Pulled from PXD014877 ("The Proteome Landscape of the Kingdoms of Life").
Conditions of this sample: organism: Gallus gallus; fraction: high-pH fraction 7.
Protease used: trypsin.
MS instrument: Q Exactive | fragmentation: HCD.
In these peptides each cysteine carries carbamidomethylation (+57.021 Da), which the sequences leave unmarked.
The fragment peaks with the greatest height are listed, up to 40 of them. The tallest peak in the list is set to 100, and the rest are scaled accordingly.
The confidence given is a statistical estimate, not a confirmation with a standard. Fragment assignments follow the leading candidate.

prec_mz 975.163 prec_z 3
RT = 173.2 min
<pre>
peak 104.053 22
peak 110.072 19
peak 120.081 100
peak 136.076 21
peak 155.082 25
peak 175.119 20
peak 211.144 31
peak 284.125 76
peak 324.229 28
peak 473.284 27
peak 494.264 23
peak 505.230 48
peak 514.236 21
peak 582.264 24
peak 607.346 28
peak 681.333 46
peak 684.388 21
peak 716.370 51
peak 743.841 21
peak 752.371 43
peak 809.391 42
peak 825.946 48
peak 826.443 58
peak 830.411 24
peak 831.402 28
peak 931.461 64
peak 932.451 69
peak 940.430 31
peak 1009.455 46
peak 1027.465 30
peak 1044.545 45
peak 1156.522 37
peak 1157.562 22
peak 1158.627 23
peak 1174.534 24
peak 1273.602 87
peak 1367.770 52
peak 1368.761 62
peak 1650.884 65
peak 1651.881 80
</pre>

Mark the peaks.
mz,ion
175.119,y1
473.284,y4
716.370,y7
830.411,y8
931.461,y9
1044.545,y10
1367.770,y13
684.388,y13^2+
1650.884,y16
825.946,y16^2+
582.264,b6
681.333,b7
752.371,b8
809.391,b9
940.430,b10
1027.465,b11
514.236,b11^2+
1174.534,b12
1273.602,b13
1009.455,b11-H2O
505.230,b11-H2O^2+
1156.522,b12-H2O
155.082,PG internal
211.144,PL internal
284.125,PGE internal
324.229,PLL internal
494.264,PGEPL internal
607.346,PGEPLL internal
104.053,M immonium
110.072,H immonium
120.081,F immonium
826.443,y16^2+ isotope
1651.881,y16 isotope

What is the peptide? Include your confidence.
NAHSTAVAGMSFVPGEPLLITNGADNAIR (99%)

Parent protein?
WD repeat domain 36 (WDR36, A0A8V0YDD9, Gallus gallus), residues 351 to 379; the same sequence is also encoded elsewhere (other genes: 1).

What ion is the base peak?
m/z 120.081 is F immonium: the immonium ion of phenylalanine.

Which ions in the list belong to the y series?
y1, y4, y7, y8, y9, y10, y13 and y16.